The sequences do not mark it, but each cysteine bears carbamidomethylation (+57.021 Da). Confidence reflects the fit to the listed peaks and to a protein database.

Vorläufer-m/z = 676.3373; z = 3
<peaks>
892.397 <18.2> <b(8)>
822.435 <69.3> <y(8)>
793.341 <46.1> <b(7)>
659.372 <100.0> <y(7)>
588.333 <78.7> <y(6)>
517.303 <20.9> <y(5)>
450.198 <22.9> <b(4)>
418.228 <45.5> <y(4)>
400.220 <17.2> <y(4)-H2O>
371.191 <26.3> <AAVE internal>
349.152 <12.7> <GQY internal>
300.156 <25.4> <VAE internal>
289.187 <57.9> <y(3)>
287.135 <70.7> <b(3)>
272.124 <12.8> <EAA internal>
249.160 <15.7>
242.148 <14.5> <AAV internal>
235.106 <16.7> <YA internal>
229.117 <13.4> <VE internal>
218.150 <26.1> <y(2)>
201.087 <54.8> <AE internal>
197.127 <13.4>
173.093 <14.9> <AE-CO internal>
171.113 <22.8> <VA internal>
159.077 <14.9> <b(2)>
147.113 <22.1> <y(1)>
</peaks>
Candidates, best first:
#1 TGQYVEDVAELYAAVEAAK - high
PTMs: none; Formula: C90H139N21O32; Calculated monoisotopic mass: 2025.9895 Da; Bond coverage: 13 of 18; Stretches of unproven order: T1-G2, V5-D7, A9-L11

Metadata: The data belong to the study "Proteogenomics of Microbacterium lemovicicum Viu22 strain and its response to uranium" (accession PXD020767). Species sampled: Microbacterium sp. LEw-1055. Conditions of this sample: strain: Viu22. The proteins had been digested by trypsin. For these measurements the instrument was Q Exactive HF.